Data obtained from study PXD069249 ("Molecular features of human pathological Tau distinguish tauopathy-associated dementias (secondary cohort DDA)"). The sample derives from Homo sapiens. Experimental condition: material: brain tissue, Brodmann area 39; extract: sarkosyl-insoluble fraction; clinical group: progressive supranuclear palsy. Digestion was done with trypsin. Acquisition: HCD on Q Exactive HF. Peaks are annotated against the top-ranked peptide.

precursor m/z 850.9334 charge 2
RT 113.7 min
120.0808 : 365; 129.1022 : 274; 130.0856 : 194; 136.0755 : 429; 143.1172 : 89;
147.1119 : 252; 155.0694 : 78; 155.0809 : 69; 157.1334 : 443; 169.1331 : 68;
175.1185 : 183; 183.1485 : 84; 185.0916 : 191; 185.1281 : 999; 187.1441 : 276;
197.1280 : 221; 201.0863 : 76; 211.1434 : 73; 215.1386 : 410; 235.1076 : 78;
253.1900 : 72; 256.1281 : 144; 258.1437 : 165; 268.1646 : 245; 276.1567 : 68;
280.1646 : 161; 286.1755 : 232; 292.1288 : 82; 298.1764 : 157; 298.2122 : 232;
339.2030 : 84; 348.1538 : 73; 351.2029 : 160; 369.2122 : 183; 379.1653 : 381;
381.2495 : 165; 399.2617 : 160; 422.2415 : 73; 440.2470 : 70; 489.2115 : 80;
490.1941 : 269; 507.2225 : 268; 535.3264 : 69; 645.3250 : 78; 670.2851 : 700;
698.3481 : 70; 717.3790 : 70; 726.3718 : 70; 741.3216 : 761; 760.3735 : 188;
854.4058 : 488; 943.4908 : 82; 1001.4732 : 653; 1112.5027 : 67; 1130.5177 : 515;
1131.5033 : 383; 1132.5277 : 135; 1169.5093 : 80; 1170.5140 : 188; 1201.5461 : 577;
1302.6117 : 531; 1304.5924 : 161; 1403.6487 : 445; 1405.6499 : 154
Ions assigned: y1 +K 147.1119, y2 +E 276.1567, y3 +C 379.1653, y4 +Q 507.2225, y5 +Y 670.2851, y6 +A 741.3216, y7 +L 854.4058, y8 +F 1001.4732, y9 +E 1130.5177, y10 +A 1201.5461, y11 +T 1302.6117, y12 +T 1403.6487, b2 +LA 185.1281, b3 +L 298.2122, b4 +T 399.2617, y1-H2O 129.1022, y1-NH3 130.0856, y2-H2O 258.1437, y4-H2O 489.2115, y4-NH3 490.1941, y9-H2O 1112.5027, b4-H2O 381.2495, a2 157.1334, internal-LT-CO 187.1441, internal-LT-H2O 197.1280, internal-AE 201.0863, internal-LT 215.1386, internal-AY 235.1076, internal-ALT-H2O 268.1646, internal-ALT 286.1755, internal-YQ 292.1288, internal-AEF 348.1538, immonium F 120.0808, immonium Y 136.0755
Possible peptides:
* LALTTAEFLAYQCEK 0.99
Formula: C77H121N17O24S
Theoretical neutral mass: 1699.8491 Da
Error: +1.8 ppm
Intensity explained: 75%
Precursor neutral mass: 1699.852 Da